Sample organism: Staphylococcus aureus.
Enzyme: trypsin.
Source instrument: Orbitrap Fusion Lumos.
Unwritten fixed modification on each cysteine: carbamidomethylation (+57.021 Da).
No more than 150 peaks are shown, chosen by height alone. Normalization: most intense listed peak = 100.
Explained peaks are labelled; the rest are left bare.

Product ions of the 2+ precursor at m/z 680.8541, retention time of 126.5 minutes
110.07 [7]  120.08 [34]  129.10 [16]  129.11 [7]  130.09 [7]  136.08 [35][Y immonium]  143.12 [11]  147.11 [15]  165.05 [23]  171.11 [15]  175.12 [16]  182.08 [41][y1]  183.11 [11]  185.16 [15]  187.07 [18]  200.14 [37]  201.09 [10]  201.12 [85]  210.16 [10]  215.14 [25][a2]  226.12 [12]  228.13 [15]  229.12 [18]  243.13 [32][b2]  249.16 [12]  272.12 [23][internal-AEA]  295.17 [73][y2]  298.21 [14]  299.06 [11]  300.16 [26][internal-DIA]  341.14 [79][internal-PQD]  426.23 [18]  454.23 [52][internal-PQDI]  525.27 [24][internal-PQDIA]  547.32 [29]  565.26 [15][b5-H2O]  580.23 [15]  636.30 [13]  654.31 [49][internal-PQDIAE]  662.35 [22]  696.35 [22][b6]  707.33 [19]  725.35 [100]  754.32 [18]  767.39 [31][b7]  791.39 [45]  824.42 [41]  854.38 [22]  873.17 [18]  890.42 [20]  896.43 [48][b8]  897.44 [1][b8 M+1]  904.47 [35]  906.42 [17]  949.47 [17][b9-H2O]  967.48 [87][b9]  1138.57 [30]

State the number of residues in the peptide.
It has 12 residues.

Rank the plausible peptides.
LEPQDIAEAVLY
Match probability: 0.99

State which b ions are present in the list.
b2, b6, b7, b8 and b9.

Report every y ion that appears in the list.
y1 and y2.

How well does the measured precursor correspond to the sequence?
Error +1.1 ppm vs. calculated m/z 680.8534.

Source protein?
SDR family NAD(P)-dependent oxidoreductase (GAY51_09180, A0A6A9GVF4), residues 202 to 213; it is shared, with other genes numbering 7.